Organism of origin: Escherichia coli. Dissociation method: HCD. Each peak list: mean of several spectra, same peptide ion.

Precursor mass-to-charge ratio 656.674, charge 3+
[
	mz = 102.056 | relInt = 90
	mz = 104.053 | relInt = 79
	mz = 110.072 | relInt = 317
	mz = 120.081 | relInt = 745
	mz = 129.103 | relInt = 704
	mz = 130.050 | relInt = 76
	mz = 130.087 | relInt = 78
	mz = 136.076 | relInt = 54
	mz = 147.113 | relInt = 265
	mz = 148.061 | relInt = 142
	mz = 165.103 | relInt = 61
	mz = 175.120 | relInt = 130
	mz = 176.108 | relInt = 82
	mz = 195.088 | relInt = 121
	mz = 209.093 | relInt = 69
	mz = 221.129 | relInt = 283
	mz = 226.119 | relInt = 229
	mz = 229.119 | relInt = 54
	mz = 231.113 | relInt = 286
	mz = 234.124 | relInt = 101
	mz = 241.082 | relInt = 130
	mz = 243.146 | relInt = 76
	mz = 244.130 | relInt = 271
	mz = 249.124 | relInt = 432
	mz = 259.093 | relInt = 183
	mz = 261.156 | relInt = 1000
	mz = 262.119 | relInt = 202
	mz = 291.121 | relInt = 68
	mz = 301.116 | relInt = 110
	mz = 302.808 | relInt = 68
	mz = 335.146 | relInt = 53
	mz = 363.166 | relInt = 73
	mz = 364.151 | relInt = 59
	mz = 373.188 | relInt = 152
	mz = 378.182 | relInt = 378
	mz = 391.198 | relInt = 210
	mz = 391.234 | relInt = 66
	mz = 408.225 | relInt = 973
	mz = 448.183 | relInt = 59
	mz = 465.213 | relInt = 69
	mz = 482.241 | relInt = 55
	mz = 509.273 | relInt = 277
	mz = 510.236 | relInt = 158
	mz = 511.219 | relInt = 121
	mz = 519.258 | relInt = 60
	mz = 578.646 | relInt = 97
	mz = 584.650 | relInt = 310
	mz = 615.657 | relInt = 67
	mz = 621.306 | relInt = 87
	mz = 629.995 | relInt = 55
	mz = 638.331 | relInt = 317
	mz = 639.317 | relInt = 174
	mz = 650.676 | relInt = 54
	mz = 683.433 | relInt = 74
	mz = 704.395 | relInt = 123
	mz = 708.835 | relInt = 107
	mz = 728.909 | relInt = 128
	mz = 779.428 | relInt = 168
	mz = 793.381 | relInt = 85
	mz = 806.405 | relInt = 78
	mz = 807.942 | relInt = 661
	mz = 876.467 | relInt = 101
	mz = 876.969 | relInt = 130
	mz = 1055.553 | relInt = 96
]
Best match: N[+0.9840]THGTGC[+57.0215]TLSAALAALRPR
Probability correct: 90%
Formula: C81H138N28O27S; Matched intensity: 17%; Bonds covered: 6 of 18; Protein's organism: Escherichia coli
Annotated peaks:
| m/z | ion |
|---|---|
| 175.12 | y1 |
| 683.43 | y6 |
| 728.91 | y14(2+) |
| 779.43 | y15(2+) |
| 807.94 | y16(2+) |
| 876.47 | y17(2+) |
| 584.65 | y17(3+) |
| 650.68 | prec-H2O(3+) |
| 110.07 | Imm-H |
| 876.97 | y17(2+) isotope |